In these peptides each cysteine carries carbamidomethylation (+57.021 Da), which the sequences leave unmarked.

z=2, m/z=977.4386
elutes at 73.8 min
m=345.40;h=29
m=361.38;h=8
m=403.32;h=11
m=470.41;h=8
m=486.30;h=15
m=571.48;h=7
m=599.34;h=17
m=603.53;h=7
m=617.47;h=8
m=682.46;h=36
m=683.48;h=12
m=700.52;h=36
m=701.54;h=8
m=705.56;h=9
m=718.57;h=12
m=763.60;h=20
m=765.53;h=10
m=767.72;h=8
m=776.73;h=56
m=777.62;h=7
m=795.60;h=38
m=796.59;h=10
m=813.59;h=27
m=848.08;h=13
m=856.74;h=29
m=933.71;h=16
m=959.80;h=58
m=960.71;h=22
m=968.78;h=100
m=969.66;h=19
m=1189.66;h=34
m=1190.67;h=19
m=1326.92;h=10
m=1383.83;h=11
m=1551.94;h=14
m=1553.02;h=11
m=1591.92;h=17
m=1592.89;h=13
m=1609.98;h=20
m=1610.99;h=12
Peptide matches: no reliable match
Measured neutral mass: 1952.863 Da

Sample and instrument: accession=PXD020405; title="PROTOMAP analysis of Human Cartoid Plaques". Sample source (organism): Homo sapiens. Experimental condition: material: carotid atherosclerotic plaque tissue; clinical group: carotid atherosclerosis; method: SDS-PAGE in-gel tryptic digest, label-free LC-MS/MS; fraction: gel band 1. Digestion enzyme: trypsin. Fragmentation: CID. MS2 resolution: low (0.5 m/z tolerance).